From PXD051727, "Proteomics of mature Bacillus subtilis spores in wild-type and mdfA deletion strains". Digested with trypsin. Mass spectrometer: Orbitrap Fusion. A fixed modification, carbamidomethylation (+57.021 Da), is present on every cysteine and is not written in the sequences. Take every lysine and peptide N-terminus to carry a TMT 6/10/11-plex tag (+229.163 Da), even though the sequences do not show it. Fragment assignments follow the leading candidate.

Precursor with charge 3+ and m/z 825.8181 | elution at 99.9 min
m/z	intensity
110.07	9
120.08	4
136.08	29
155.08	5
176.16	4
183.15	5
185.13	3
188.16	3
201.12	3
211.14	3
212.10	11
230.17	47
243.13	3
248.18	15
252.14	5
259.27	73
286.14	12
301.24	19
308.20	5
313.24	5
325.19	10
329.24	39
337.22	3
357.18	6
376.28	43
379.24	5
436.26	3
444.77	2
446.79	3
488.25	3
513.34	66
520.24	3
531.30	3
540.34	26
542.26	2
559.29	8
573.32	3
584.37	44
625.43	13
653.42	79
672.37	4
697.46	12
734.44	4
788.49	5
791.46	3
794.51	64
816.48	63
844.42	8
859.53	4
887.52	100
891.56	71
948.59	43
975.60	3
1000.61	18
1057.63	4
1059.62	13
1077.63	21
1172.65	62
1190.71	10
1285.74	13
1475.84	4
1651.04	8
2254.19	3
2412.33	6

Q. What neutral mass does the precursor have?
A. Neutral mass: 2474.432 Da; formula: (m/z − 1.00728) × 3.

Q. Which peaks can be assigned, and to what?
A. {"y1": 376.28, "y2": 513.34, "y3": 584.37, "y4": 697.46, "y5": 794.51, "y6": 891.56, "y7": 948.59, "y8": 1077.63, "y9": 1190.71, "y12": 1475.84, "b1": 329.24, "b3": 540.34, "b4": 653.42, "b5": 816.48, "b6": 887.52, "b7": 1000.61, "b8": 1057.63, "b9": 1172.65, "b10": 1285.74, "y8-H2O": 1059.62, "a1": 301.24, "a4": 625.43, "a5": 788.49, "a6": 859.53, "int. GP": 155.08, "int. PL-CO": 183.15, "int. AI": 185.13, "int. PL": 211.14, "int. PN": 212.10, "int. IE": 243.13, "int. GPP": 252.14, "int. IGD": 286.14, "int. PPL": 308.20, "int. PNI": 325.19, "int. AIGD": 357.18, "int. PPLA": 379.24, "int. PNIY": 488.25, "int. PNIYA": 559.29, "int. PNIYAI": 672.37, "imm(H)": 110.07, "imm(Y)": 136.08, "tag ion": 230.17}

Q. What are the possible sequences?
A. VPNIYAIGDIIEGPPLAHK - 99%

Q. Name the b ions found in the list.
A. b1, b3, b4, b5, b6, b7, b8, b9 and b10.

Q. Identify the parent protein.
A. Dihydrolipoyl dehydrogenase (pdhD, P21880), residues 307 to 325.